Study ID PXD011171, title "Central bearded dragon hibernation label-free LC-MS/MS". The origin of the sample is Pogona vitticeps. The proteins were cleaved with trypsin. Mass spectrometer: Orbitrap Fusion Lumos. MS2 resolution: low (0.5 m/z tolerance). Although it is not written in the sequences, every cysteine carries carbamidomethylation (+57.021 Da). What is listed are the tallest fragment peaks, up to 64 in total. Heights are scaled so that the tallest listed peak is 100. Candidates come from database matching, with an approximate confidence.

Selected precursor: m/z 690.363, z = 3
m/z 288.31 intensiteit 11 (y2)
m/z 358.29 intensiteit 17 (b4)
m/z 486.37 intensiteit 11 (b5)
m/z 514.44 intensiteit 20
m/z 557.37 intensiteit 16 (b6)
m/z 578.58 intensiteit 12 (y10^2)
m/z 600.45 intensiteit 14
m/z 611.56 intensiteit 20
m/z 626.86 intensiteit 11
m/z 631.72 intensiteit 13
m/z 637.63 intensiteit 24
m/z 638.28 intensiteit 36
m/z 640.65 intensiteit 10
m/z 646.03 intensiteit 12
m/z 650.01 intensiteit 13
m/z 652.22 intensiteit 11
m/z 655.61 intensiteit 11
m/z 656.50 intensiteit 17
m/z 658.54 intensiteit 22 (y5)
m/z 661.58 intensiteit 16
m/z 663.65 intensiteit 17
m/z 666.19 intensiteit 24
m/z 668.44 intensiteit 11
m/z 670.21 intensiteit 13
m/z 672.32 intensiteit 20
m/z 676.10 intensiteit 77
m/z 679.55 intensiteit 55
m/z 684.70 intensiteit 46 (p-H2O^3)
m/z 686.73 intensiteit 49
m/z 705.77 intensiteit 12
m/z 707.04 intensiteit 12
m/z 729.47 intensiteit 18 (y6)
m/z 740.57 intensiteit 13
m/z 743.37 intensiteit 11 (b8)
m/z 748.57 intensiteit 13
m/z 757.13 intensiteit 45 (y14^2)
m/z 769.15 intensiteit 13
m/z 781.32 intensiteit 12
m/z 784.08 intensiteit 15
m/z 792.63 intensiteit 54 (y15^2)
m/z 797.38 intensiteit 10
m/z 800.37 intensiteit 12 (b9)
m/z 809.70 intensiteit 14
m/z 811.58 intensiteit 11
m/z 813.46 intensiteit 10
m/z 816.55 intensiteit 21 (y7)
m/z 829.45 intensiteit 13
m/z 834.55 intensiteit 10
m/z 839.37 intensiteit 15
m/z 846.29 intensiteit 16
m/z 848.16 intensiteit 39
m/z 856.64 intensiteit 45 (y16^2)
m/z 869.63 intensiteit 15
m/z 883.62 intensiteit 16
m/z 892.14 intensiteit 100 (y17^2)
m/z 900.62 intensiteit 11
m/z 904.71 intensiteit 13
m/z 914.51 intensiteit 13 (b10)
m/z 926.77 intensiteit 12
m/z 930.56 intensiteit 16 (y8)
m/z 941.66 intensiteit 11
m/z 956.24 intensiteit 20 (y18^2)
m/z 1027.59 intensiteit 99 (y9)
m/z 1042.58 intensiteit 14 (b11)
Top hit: SAKAQAGEGNKPNSAQLELR
Match confidence: 99%
Formula: C85H145N29O31 | Protein's organism: Pogona vitticeps | Measured neutral mass: 2068.067 Da